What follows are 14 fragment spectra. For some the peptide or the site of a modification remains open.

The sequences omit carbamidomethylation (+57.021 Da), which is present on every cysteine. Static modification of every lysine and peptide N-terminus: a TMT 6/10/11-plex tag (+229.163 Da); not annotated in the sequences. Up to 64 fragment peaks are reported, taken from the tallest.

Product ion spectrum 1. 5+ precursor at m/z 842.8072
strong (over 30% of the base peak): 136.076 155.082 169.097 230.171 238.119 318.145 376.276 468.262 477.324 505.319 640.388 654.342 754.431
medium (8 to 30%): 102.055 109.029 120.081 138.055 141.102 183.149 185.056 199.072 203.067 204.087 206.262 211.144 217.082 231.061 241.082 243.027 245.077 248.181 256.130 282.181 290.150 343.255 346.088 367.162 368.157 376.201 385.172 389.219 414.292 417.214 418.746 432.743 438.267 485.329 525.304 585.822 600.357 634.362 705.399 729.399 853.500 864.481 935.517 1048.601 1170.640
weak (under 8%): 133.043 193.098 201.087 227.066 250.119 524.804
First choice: no reliable match

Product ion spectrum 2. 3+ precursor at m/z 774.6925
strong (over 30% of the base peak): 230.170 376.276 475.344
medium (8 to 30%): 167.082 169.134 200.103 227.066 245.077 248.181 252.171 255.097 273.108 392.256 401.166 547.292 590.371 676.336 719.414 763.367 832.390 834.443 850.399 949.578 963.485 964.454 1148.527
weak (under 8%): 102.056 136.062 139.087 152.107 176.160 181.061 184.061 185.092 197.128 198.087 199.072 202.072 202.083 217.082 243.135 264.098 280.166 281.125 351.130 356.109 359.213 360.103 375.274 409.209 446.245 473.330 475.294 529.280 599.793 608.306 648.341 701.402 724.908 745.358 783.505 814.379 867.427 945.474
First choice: ESTESSNT(ph)TIEDEDVK
Posterior probability: 0.65
Not ruled out: ESTESSNTT(ph)IEDEDVK [0.35]
Explained peaks (best match):
102.06  Imm-E
199.07  int ES-H2O
202.08  int SN
217.08  int ES
227.07  int ED-H2O
230.17  cleaved tag
243.14  int IE
245.08  int ED
359.21  b1
360.10  int DED
376.28  y1
409.21  y5-NH3++
446.25  b2
475.34  y2
529.28  b3-H2O
547.29  b3
590.37  y3
648.34  a4
676.34  b4
701.40  y4-H2O
719.41  y4
745.36  b5-H2O
763.37  b5
832.39  b6-H2O
834.44  y5
850.40  b6
945.47  y6-H2O
963.49  y6
1148.53  b9-H3PO4

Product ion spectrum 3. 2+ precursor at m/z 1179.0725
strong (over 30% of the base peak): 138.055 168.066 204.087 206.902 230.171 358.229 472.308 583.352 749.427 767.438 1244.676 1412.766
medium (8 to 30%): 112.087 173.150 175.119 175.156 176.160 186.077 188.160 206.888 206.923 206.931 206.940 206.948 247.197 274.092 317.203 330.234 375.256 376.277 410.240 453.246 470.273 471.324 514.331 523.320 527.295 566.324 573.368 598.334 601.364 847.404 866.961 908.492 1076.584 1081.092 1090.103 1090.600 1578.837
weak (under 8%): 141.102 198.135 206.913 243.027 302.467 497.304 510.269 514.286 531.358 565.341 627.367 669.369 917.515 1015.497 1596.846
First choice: QRS(ph)PS(ph)PAPAPAPAAAAGPPTR
Posterior probability: 0.99
Explained peaks:
112.09  Imm-R-NH3
175.12  y1
230.17  cleaved tag
330.23  a1
358.23  b1
453.25  y4-NH3
470.27  y4
497.30  b2-NH3
510.27  y5-NH3
514.33  b2
527.30  y5
583.35  b3-H3PO4
598.33  y6
669.37  y7
847.40  b5-H3PO4
908.49  y10
1015.50  b7-H3PO4
1076.58  y12
1244.68  y14
1412.77  y16
1578.84  y18-H3PO4

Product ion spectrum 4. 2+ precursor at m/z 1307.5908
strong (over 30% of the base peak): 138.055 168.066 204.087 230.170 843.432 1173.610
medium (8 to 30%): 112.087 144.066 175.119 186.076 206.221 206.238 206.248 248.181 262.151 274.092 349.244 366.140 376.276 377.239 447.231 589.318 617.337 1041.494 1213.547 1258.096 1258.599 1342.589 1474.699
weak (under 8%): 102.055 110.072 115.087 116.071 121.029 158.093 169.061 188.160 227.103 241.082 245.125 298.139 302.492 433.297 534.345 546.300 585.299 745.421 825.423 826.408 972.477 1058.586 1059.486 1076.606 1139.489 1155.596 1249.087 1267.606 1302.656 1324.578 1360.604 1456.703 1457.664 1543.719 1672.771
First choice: FPDRLAEDEGDS(ph)EPEAVGQSR as its M+1 isotope
Posterior probability: 0.99
Explained peaks:
102.06  Imm-E
112.09  Imm-R-NH3
158.09  y1-NH3
175.12  y1
227.10  int EP
230.17  cleaved tag
245.13  y2-NH3
262.15  y2
298.14  int PEA
349.24  a1
377.24  b1
447.23  y4
546.30  y5
589.32  b3
617.34  y6
745.42  b4
825.42  y8-H2O
826.41  y8-NH3
843.43  y8
972.48  y9
1041.49  y10-H3PO4
1058.59  b7
1155.60  b8-H2O
1173.61  b8
1213.55  y12-H3PO4
1258.10  precursor-H3PO4++
1258.60  precursor-H3PO4++ M+1
1302.66  b9
1342.59  y13-H3PO4
1456.70  b11-H2O
1457.66  b11-NH3
1474.70  b11
1543.72  b12-H3PO4
1672.77  b13-H3PO4

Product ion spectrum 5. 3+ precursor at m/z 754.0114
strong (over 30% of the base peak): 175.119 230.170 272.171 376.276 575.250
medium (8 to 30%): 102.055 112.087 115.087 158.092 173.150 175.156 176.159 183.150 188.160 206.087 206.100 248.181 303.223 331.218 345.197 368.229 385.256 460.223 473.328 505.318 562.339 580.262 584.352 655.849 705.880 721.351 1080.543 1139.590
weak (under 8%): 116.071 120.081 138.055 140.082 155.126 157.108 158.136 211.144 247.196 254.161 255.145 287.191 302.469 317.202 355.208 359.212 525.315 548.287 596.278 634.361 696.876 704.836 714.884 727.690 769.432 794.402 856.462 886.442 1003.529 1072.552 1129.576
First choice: DDDGSSARGS(ph)FSGQAQPLR
Posterior probability: 0.40
Not ruled out: DDDGS(ph)SARGSFSGQAQPLR [0.35]; DDDGSS(ph)ARGSFSGQAQPLR [0.20]
Explained peaks (best match):
112.09  Imm-R-NH3
120.08  Imm-F
157.11  y1-H2O
158.09  y1-NH3
175.12  y1
230.17  cleaved tag
317.20  a1
345.20  b1
368.23  y3-NH3
385.26  y3
460.22  b2
575.25  b3
580.26  b10-H3PO4++
584.35  y5
721.35  precursor-H3PO4+++
769.43  y7
794.40  y16-H3PO4++
856.46  y8
1003.53  y9
1072.55  y10-H3PO4
1129.58  y11-H3PO4

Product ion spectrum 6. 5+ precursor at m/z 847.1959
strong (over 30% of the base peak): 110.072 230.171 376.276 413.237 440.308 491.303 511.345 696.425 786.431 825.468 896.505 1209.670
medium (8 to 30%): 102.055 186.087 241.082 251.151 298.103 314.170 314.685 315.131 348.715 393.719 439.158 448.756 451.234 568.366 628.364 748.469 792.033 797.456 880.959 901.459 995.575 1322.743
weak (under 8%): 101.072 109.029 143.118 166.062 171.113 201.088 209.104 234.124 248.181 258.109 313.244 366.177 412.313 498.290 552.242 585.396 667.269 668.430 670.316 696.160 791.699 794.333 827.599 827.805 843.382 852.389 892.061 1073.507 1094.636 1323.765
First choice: no reliable match

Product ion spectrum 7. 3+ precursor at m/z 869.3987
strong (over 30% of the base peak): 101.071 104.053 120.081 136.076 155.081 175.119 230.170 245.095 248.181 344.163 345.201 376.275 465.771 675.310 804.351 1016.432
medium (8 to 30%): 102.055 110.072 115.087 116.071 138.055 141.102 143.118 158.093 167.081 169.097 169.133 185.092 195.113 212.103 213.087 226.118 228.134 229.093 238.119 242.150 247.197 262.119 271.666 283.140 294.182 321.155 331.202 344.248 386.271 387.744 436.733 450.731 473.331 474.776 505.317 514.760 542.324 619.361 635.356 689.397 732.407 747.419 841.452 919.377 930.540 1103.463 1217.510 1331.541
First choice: unidentified

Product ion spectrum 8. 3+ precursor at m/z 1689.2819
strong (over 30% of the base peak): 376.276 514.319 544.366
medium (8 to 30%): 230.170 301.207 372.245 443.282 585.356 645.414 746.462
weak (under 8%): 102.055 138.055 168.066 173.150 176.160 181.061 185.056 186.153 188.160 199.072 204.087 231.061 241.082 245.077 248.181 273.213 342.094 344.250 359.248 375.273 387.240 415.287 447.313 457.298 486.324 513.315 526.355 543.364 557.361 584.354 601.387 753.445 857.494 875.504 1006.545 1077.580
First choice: no reliable match

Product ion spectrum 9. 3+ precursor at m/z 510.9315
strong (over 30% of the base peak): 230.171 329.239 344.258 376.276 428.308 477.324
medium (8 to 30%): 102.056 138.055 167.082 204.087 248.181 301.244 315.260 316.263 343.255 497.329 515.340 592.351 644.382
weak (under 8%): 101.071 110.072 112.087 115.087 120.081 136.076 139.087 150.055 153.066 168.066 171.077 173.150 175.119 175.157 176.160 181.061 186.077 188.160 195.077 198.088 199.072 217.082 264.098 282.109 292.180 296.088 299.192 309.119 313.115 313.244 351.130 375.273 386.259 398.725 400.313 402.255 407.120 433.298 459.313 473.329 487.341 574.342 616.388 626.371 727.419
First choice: VVSET(ph)NDTK
Posterior probability: 0.98
Explained peaks:
102.06  Imm-E
230.17  cleaved tag
301.24  a1
329.24  b1
376.28  y1
400.31  a2
428.31  b2
459.31  y2-H2O
477.32  y2
487.34  a3
497.33  b3-H2O
515.34  b3
574.34  y3-H2O
592.35  y3
616.39  a4
626.37  b4-H2O
644.38  b4
727.42  b5-H3PO4

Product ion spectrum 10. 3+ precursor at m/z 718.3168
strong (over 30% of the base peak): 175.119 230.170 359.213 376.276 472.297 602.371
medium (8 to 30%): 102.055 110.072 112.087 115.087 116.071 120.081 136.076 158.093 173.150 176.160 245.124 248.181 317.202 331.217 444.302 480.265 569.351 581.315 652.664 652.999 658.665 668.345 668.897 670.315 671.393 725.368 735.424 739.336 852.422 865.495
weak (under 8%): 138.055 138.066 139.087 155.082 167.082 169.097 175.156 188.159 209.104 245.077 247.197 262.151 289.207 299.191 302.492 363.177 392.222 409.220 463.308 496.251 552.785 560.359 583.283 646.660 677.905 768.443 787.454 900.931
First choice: no reliable match

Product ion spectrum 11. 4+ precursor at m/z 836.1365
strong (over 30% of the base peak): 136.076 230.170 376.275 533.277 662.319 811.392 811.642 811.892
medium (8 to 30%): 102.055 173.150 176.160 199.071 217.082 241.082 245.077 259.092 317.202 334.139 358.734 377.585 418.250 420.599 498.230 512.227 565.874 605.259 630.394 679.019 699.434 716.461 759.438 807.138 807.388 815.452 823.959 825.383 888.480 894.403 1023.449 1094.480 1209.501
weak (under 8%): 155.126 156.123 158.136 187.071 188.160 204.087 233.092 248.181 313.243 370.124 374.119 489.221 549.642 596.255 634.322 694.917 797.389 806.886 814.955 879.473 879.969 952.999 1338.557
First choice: STDEYS(ph)EADEEEEEEEGKPSRK as its M+1 isotope
Posterior probability: 0.99
Explained peaks:
102.06  Imm-E
136.08  Imm-Y
187.07  int AD
199.07  int TD-H2O
217.08  int TD
230.17  cleaved tag
241.08  int EE-H2O
245.08  int DE
259.09  int EE
317.20  b1
358.73  y4++
374.12  int DEE
376.28  y1
377.59  y6+++
418.25  b2
420.60  y7+++
533.28  b3
549.64  y10+++
565.87  y6++
630.39  y7++
634.32  a4
662.32  b4
694.92  y8++
699.43  y4-NH3
716.46  y4
759.44  y9++
797.39  a5
811.39  precursor-H3PO4++++
811.64  precursor-H3PO4++++ M+1
811.89  precursor-H3PO4++++ M+2
814.96  y10-H2O++
815.45  y10-NH3++
823.96  y10++
825.38  b5
879.47  y11-H2O++
879.97  y11-NH3++
888.48  y11++
894.40  b6-H3PO4
953.00  y12++
1023.45  b7-H3PO4
1094.48  b8-H3PO4
1209.50  b9-H3PO4
1338.56  b10-H3PO4

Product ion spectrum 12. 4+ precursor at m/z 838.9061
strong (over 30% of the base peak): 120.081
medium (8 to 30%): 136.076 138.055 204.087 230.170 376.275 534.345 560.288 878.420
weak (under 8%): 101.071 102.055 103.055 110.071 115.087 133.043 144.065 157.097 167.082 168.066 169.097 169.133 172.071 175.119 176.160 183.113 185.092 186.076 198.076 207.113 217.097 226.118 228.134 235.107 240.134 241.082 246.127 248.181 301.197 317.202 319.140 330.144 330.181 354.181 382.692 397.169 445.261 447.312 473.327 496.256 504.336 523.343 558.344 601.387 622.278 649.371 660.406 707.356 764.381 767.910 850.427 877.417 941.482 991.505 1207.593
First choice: unknown

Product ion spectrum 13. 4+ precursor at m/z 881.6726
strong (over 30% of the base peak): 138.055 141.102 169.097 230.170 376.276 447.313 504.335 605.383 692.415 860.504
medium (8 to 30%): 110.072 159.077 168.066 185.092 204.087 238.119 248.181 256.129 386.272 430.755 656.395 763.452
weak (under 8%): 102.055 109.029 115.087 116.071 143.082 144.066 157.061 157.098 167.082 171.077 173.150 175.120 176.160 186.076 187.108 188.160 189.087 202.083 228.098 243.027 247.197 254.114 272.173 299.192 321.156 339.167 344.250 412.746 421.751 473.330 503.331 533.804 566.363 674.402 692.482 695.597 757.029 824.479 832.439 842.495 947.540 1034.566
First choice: no reliable match

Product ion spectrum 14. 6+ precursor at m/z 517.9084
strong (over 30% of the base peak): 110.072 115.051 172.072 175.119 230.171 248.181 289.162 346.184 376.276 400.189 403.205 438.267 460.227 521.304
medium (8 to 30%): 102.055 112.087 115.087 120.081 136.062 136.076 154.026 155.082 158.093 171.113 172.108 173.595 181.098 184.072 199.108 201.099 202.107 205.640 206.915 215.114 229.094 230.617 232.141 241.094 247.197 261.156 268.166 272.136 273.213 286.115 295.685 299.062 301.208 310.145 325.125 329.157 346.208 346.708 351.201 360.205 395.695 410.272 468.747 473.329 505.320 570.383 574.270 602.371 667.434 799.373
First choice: no confident match

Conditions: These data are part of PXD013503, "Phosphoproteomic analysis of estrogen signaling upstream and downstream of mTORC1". Biological source: Homo sapiens. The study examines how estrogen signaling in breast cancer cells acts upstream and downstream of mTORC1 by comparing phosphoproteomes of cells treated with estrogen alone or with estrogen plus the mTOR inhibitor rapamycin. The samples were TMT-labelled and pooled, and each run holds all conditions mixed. Cells digested with trypsin, TMT-labelled, phosphopeptide-enriched and fractionated; LC-MS/MS on a Q Exactive. For these measurements the instrument was Q Exactive.